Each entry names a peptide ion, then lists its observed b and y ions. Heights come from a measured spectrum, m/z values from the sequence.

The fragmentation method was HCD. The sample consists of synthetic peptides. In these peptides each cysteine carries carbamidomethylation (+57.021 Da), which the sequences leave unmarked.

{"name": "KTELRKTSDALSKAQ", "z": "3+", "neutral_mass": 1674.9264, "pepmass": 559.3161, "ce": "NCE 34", "ions": [[774.423, 999, "y14(2+)"], [147.076, 858, "y1"], [665.870, 470, "b12(2+)"], [765.436, 466, "b14(2+)"], [218.114, 427, "y2"], [723.899, 384, "y13(2+)"], [622.354, 366, "b11(2+)"], [433.241, 302, "y4"], [659.378, 233, "y12(2+)"], [729.917, 189, "b13(2+)"], [530.293, 180, "b9(2+)"], [617.362, 177, "y6"], [346.208, 177, "y3"], [565.812, 160, "b10(2+)"], [546.325, 86, "y5"], [732.389, 63, "y7"], [1243.700, 58, "b11"], [1330.733, 50, "b12"], [628.378, 47, "b5"], [819.421, 43, "y8"], [1059.579, 42, "b9"], [1130.616, 41, "b10"], [230.150, 30, "b2"]]}

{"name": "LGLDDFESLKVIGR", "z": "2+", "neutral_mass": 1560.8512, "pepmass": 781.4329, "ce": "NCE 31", "ions": [[724.891, 999, "y13(2+)"], [772.504, 896, "y7"], [901.547, 896, "y8"], [1048.615, 691, "y9"], [444.293, 669, "y4"], [345.224, 651, "y3"], [639.838, 647, "y11(2+)"], [696.380, 646, "y12(2+)"], [232.140, 592, "y2"], [1278.669, 539, "y11"], [572.388, 513, "y5"], [1163.642, 459, "y10"], [582.325, 432, "y10(2+)"], [685.472, 278, "y6"], [524.811, 271, "y9(2+)"], [399.224, 265, "b4"], [171.113, 257, "b2"], [175.119, 249, "y1"], [514.251, 227, "b5"], [1217.641, 183, "b11"], [284.197, 120, "b3"], [1330.725, 97, "b12"], [790.362, 86, "b7"], [877.394, 76, "b8"], [1118.573, 75, "b10"], [1448.774, 62, "y13"], [661.319, 60, "b6"], [990.478, 59, "b9"], [1391.753, 51, "y12"], [451.277, 38, "y8(2+)"], [386.756, 38, "y7(2+)"], [1387.747, 15, "b13"]]}

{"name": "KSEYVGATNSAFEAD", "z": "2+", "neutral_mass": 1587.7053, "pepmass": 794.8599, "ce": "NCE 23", "ions": [[1108.527, 999, "b11"], [1255.595, 698, "b12"], [607.309, 622, "b5"], [205.082, 528, "y2"], [735.367, 435, "b7"], [692.823, 425, "b13(2+)"], [1384.638, 361, "b13"], [134.045, 317, "y1"], [628.301, 307, "b12(2+)"], [481.193, 269, "y4"], [334.124, 240, "y3"], [508.240, 220, "b4"], [1037.490, 166, "b10"], [982.411, 164, "y10"], [554.767, 164, "b11(2+)"], [950.458, 163, "b9"], [836.415, 163, "b8"], [519.249, 154, "b10(2+)"], [728.341, 153, "b14(2+)"], [854.353, 142, "y8"], [664.330, 107, "b6"], [345.177, 80, "b3"], [1081.480, 71, "y11"], [753.305, 53, "y7"], [639.262, 53, "y6"], [552.230, 40, "y5"], [216.134, 34, "b2"], [925.390, 22, "y9"], [1244.543, 19, "y12"]]}

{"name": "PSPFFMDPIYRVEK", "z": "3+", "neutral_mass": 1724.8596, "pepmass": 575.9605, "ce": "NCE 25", "ions": [[771.395, 999, "y12(2+)"], [576.282, 749, "b5"], [452.766, 474, "y7(2+)"], [185.092, 276, "b2"], [814.911, 212, "y13(2+)"], [649.334, 157, "y10(2+)"], [904.525, 139, "y7"], [722.868, 111, "y11(2+)"], [822.349, 106, "b7"], [575.800, 66, "y9(2+)"], [694.388, 63, "y5"], [510.280, 35, "y8(2+)"], [1019.552, 33, "y8"], [429.213, 29, "b4"], [147.113, 26, "y1"], [1297.661, 18, "y10"], [807.472, 17, "y6"], [707.322, 16, "b6"], [1150.593, 15, "y9"], [531.325, 12, "y4"], [276.155, 10, "y2"], [790.384, 10, "b13(2+)"], [375.224, 3, "y3"]]}

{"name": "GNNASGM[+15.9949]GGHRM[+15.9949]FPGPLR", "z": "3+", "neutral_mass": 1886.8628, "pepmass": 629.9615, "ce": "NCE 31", "ions": [[766.366, 999, "y14(2+)"], [620.822, 514, "y11(2+)"], [722.850, 492, "y13(2+)"], [172.072, 464, "b2"], [801.885, 382, "y15(2+)"], [539.330, 318, "y5"], [286.115, 299, "b3"], [175.119, 284, "y1"], [858.906, 213, "y16(2+)"], [357.152, 158, "b4"], [694.340, 141, "y12(2+)"], [495.271, 96, "y8(2+)"], [592.311, 53, "y10(2+)"], [563.801, 46, "y9(2+)"], [270.169, 38, "y5(2+)"], [833.434, 35, "y7"]]}

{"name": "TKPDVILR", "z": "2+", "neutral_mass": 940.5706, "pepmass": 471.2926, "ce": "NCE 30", "ions": [[712.435, 999, "y6"], [230.150, 245, "b2"], [356.721, 219, "y6(2+)"], [500.355, 87, "y4"], [420.769, 34, "y7(2+)"], [175.119, 32, "y1"], [615.382, 28, "y5"], [401.287, 11, "y3"], [288.203, 7, "y2"], [541.298, 5, "b5"], [327.203, 3, "b3"]]}

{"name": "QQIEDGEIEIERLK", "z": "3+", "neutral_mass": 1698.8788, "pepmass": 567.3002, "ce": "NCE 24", "ions": [[665.846, 999, "y11(2+)"], [722.388, 713, "y12(2+)"], [601.325, 544, "y10(2+)"], [543.811, 325, "y9(2+)"], [450.779, 124, "y7(2+)"], [787.467, 92, "y6"], [658.425, 86, "y5"], [257.124, 81, "b2"], [545.341, 72, "y4"], [394.237, 52, "y6(2+)"], [329.716, 44, "y5(2+)"], [800.342, 32, "b7"], [786.417, 28, "y13(2+)"], [416.298, 28, "y3"], [147.113, 27, "y1"], [900.551, 20, "y7"], [515.301, 17, "y8(2+)"], [370.208, 14, "b3"], [777.394, 14, "b13(2+)"], [208.653, 12, "y3(2+)"], [260.197, 10, "y2"], [913.426, 8, "b8"], [273.174, 6, "y4(2+)"], [1201.642, 5, "y10"], [614.278, 5, "b5"], [499.251, 5, "b4"], [1042.469, 4, "b9"], [671.299, 4, "b6"], [1086.615, 4, "y9"], [720.852, 2, "b12(2+)"], [1029.594, 1, "y8"]]}

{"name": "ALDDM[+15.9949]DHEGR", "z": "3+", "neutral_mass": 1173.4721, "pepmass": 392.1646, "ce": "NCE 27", "ions": [[495.683, 999, "y8(2+)"], [438.169, 371, "y7(2+)"], [175.119, 317, "y1"], [498.242, 219, "y4"], [613.269, 211, "y5"], [232.140, 207, "y2"], [552.225, 206, "y9(2+)"], [361.183, 197, "y3"], [380.656, 190, "y6(2+)"], [185.128, 159, "b2"]]}

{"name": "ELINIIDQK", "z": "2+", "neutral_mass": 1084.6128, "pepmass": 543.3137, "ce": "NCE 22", "ions": [[730.409, 999, "y6"], [503.282, 879, "y4"], [390.198, 554, "y3"], [843.493, 547, "y7"], [243.134, 433, "b2"], [616.366, 301, "y5"], [422.250, 294, "y7(2+)"], [275.171, 190, "y2"], [583.345, 132, "b5"], [356.218, 109, "b3"], [147.113, 77, "y1"], [470.261, 73, "b4"], [696.429, 52, "b6"], [365.708, 51, "y6(2+)"], [811.456, 46, "b7"], [478.792, 26, "y8(2+)"], [939.515, 7, "b8"]]}

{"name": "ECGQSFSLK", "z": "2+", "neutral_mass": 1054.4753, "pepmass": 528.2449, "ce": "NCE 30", "ions": [[766.409, 999, "y7"], [581.329, 639, "y5"], [347.229, 314, "y3"], [147.113, 209, "y1"], [494.297, 182, "y4"], [260.197, 120, "y2"], [709.388, 119, "y6"], [463.724, 107, "y8(2+)"], [290.081, 94, "b2"], [926.440, 51, "y8"], [347.102, 5, "b3"]]}

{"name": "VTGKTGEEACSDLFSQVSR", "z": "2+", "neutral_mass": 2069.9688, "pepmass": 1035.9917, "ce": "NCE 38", "ions": [[836.462, 999, "y7"], [1269.589, 796, "y11"], [1198.552, 672, "y10"], [576.310, 485, "y5"], [1038.521, 463, "y9"], [1398.632, 458, "y12"], [1584.696, 452, "y14"], [723.378, 341, "y6"], [1685.744, 284, "y15"], [175.119, 280, "y1"], [487.287, 278, "b5"], [262.151, 246, "y2"], [201.123, 196, "b2"], [951.489, 196, "y8"], [386.240, 158, "b4"], [489.278, 147, "y4"], [361.219, 146, "y3"], [1527.674, 135, "y13"], [907.423, 95, "y16(2+)"], [673.352, 56, "b7"], [935.934, 55, "y17(2+)"], [986.457, 49, "y18(2+)"], [802.394, 47, "b8"], [544.309, 36, "b6"], [258.145, 31, "b3"]]}

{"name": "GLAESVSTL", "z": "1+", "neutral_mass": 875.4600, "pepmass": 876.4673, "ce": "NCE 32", "ions": [[242.150, 999, "b3"], [171.113, 452, "b2"], [458.225, 442, "b5"], [371.193, 440, "b4"], [233.150, 314, "y2"], [320.182, 293, "y3"], [557.293, 202, "b6"]]}

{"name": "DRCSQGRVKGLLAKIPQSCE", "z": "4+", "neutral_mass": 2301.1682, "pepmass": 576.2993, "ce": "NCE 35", "ions": [[148.060, 999, "y1"], [721.388, 498, "b13(2+)"], [785.436, 484, "b14(2+)"], [448.583, 462, "y12(3+)"], [561.654, 427, "b15(3+)"], [308.091, 370, "y2"], [841.978, 351, "b15(2+)"], [523.960, 292, "b14(3+)"], [685.870, 291, "b12(2+)"], [629.328, 290, "b11(2+)"], [544.275, 288, "b9(2+)"], [620.234, 264, "y5"], [594.005, 150, "b16(3+)"], [828.467, 143, "y15(2+)"], [636.691, 135, "b17(3+)"], [672.371, 129, "y12(2+)"], [665.702, 109, "b18(3+)"], [608.324, 105, "y11(2+)"], [395.123, 94, "y3"], [572.786, 83, "b10(2+)"], [552.647, 81, "y15(3+)"], [719.046, 76, "b19(3+)"], [861.413, 69, "y7"], [481.261, 53, "b13(3+)"]]}